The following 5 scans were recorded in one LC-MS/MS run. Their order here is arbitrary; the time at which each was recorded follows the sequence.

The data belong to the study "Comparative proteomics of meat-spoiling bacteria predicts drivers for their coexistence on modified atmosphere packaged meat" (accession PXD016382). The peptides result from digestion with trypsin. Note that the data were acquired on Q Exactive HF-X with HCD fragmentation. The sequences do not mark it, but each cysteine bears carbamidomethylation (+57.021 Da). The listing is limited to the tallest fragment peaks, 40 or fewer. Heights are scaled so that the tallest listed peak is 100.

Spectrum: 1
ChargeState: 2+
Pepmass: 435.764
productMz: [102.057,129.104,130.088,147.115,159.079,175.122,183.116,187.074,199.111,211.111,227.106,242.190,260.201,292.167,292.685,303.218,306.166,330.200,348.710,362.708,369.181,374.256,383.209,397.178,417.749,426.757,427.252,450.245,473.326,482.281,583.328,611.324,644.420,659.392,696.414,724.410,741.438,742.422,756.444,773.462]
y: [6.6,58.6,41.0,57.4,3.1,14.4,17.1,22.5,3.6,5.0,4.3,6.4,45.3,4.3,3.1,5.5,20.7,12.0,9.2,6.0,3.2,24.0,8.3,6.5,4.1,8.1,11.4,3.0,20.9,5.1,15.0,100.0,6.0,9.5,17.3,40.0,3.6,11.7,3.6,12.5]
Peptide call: PERVELK, 0.99
What each peak is:
* 147.115 = y1
* 260.201 = y2
* 644.420 = y5
* 773.462 = y6
* 227.106 = b2
* 383.209 = b3
* 482.281 = b4
* 611.324 = b5
* 306.166 = b5 2+
* 724.410 = b6
* 362.708 = b6 2+
* 129.104 = y1-H2O
* 130.088 = y1-NH3
* 242.190 = y2-H2O
* 199.111 = a2
* 583.328 = a5
* 696.414 = a6
* 426.757 = prec-H2O 2+
* 427.252 = prec-NH3 2+
* 102.057 = Imm-E
RT: 28.3 min

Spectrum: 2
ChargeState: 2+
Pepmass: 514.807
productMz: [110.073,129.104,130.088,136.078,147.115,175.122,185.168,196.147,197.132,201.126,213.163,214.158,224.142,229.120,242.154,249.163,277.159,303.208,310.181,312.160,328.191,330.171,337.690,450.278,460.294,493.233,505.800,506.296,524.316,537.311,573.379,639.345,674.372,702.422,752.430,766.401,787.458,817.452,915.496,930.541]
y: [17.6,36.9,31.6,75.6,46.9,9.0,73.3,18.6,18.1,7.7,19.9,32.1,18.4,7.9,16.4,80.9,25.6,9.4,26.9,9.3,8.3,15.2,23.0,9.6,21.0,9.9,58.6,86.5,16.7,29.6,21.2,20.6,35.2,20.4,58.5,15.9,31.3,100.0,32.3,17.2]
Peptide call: QLIHSFGVK, 0.99
What each peak is:
* 147.115 = y1
* 303.208 = y3
* 450.278 = y4
* 537.311 = y5
* 674.372 = y6
* 337.690 = y6 2+
* 787.458 = y7
* 242.154 = b2
* 129.104 = y1-H2O
* 130.088 = y1-NH3
* 224.142 = b2-H2O
* 766.401 = b7-NH3
* 214.158 = a2
* 505.800 = prec-H2O 2+
* 506.296 = prec-NH3 2+
* 110.073 = Imm-H
RT: 47.4 min

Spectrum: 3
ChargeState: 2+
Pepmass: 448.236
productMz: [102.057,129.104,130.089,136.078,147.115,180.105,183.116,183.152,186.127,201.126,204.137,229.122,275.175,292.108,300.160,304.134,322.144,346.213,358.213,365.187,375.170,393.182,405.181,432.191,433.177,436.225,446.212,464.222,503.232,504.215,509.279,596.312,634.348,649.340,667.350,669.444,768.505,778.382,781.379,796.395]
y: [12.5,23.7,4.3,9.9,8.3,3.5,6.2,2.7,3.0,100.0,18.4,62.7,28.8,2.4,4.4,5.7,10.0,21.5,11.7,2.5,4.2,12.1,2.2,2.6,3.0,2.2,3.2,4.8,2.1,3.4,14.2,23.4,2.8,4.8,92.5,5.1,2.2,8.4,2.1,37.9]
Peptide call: VEASYAAGK, 0.99
What each peak is:
* 147.115 = y1
* 204.137 = y2
* 275.175 = y3
* 346.213 = y4
* 509.279 = y5
* 596.312 = y6
* 667.350 = y7
* 796.395 = y8
* 229.122 = b2
* 300.160 = b3
* 129.104 = y1-H2O
* 130.089 = y1-NH3
* 186.127 = y2-H2O
* 649.340 = y7-H2O
* 778.382 = y8-H2O
* 201.126 = a2
* 304.134 = int(ASY-H2O)
* 322.144 = int(ASY)
* 393.182 = int(ASYA)
* 102.057 = Imm-E
* 136.078 = Imm-Y
RT: 29.1 min

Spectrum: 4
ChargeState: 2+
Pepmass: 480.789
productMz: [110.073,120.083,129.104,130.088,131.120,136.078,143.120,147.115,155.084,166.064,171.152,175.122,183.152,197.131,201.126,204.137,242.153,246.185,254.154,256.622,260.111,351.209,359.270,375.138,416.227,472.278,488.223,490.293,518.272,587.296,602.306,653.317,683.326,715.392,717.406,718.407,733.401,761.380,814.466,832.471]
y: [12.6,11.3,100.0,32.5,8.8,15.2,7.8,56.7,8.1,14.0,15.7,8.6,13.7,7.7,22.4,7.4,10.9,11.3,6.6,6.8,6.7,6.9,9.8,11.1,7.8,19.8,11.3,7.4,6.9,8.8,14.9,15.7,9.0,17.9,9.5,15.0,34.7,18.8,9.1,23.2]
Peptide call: KVCVDLVK, 0.99
What each peak is:
* 147.115 = y1
* 246.185 = y2
* 359.270 = y3
* 733.401 = y6
* 832.471 = y7
* 602.306 = b5
* 715.392 = b6
* 814.466 = b7
* 129.104 = y1-H2O
* 130.088 = y1-NH3
* 472.278 = prec-NH3 2+
* 375.138 = int(CVD)
* 488.223 = int(CVDL)
RT: 34.3 min

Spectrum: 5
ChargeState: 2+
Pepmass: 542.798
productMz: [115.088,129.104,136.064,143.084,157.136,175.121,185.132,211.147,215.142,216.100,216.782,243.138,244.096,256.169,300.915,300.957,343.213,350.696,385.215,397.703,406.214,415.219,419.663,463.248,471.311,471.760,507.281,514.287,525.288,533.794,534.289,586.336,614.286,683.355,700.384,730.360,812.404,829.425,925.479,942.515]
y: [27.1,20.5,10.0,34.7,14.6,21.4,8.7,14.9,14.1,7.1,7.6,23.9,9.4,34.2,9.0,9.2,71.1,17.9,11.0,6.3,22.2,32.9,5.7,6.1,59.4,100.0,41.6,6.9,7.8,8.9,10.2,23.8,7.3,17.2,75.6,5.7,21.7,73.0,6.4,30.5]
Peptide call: AALENDKPAR, 0.99
What each peak is:
* 175.121 = y1
* 343.213 = y3
* 471.311 = y4
* 586.336 = y5
* 700.384 = y6
* 350.696 = y6 2+
* 829.425 = y7
* 415.219 = y7 2+
* 942.515 = y8
* 471.760 = y8 2+
* 507.281 = y9 2+
* 143.084 = b2
* 256.169 = b3
* 385.215 = b4
* 614.286 = b6
* 683.355 = y6-NH3
* 812.404 = y7-NH3
* 406.214 = y7-H2O 2+
* 925.479 = y8-NH3
* 463.248 = y8-NH3 2+
* 115.088 = a2
* 533.794 = prec-H2O 2+
* 534.289 = prec-NH3 2+
* 157.136 = int(AL-CO)
* 185.132 = int(AL)
* 215.142 = int(LE-CO)
* 216.100 = int(EN-CO)
* 243.138 = int(LE)
* 244.096 = int(EN)
RT: 26.1 min